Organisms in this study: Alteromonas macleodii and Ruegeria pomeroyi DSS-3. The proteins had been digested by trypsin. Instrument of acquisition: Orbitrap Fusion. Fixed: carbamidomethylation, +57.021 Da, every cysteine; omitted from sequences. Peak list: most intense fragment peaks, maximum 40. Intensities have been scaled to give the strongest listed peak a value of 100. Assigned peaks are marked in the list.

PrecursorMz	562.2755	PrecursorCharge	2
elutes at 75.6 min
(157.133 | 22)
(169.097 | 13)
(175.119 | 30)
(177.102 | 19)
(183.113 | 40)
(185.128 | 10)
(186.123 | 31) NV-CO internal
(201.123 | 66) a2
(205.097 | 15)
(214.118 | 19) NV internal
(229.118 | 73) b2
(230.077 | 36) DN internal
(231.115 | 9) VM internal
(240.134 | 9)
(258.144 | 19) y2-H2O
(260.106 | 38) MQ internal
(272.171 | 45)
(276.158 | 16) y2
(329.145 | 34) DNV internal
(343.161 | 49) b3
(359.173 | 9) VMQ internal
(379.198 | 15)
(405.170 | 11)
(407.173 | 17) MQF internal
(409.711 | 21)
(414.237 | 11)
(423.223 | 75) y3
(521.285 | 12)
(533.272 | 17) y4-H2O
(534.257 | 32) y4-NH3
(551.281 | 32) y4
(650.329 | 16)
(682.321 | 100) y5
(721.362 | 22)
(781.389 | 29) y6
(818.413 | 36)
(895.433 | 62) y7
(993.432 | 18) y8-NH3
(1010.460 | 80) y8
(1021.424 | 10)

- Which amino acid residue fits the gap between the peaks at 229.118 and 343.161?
  The interval measures 114.043 and matches asparagine (N), residue mass 114.043.

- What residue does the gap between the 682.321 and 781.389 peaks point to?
  Gap of 99.068 observed, consistent with residue mass 99.068 for valine (V).

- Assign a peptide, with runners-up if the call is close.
  IDNVMQFEK - very high

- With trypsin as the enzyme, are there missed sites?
  No missed sites.

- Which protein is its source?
  COQ9 C-terminal domain-containing protein (SPO0230, Q5LX28, Ruegeria pomeroyi), residues 179 to 187.

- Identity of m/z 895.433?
  The peak at m/z 895.433 comes from y7, that is, the last 7 residues (NVMQFEK), charge 1+.